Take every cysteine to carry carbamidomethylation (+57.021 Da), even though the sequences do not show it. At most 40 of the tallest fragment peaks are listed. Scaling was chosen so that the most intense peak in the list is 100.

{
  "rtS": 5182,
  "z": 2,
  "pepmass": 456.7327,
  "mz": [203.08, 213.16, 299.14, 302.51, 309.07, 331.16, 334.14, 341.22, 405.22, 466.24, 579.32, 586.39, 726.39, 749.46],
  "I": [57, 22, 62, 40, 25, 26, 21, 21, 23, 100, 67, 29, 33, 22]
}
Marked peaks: {"y3 +YQR": 466.24, "y4 +L": 579.32, "y5 +F": 726.39, "b3 +DAF": 334.14, "internal LYQ": 405.22}
Putative IDs:
1) DAFLYQR (95%)
PTMs: none
Cleavages seen: 3 of 6
Protein match: Protein SERAC1 (SERAC1, Q96JX3)
Observed mass: 911.451 Da
Stretches of unproven order: D1-A2, Y5-R7

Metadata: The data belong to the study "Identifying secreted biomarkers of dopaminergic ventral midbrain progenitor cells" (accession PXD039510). Organism of origin: Homo sapiens. Experimental condition: method: label-free LC-MS/MS, Q Exactive HF-X. Cleavage enzyme: trypsin. MS/MS fragmentation: HCD.